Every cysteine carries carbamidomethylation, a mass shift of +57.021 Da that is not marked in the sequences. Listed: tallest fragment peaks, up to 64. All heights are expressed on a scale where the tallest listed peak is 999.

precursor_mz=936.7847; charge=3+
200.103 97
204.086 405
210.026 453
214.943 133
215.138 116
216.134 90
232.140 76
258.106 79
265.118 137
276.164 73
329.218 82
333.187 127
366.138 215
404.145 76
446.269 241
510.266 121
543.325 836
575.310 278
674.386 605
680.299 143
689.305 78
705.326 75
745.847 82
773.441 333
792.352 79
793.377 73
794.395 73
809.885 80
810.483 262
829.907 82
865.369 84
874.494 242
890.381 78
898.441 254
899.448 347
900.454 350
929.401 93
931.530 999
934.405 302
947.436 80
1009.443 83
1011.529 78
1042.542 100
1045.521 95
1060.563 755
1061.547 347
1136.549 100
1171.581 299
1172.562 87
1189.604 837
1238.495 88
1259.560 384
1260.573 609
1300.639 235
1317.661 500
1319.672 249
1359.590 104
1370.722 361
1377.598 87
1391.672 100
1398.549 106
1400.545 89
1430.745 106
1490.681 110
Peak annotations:
  232.140 y2+
  333.187 y3+
  446.269 y4+
  575.310 y5+
  674.386 y6+
  773.441 y7+
  874.494 y8+
  931.530 y9+
  1060.563 y10+
  1189.604 y11+
  1317.661 y12+
  1430.745 y13+
  947.436 b7+
  1377.598 b11+
  689.305 b11++
  1490.681 b12+
  745.847 b12++
  809.885 b13++
  1042.542 y10-H2O+
  1171.581 y11-H2O+
  1172.562 y11-NH3+
  1300.639 y12-NH3+
  404.145 b3-H2O+
  792.352 b6-H2O+
  929.401 b7-H2O+
  1359.590 b11-H2O+
  680.299 b11-H2O++
  1009.443 b17-NH3++
  265.118 a2+
  215.138 int(LT)
  258.106 int(QE)
Shortlist: {"EYEM[Oxidation]KLHTEAQ[Deamidated]IQEEGTVVELTGR selected as M+1": "90%"}
Bond coverage: 13 of 23
Organism: Homo sapiens
Measured neutral mass: 2807.332 Da (M+1 peak)
Order not fixed by the main ion series: E1-H7, T8-Q11, G23-R24

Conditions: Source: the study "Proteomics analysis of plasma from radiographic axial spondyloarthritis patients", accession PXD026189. Taxonomy: Homo sapiens. Sample conditions: material: depleted plasma; treatment: adalimumab; clinical group: axial spondyloarthritis, non-responder. Cleavage enzyme: trypsin. Tandem mass spectra were obtained on Q Exactive HF.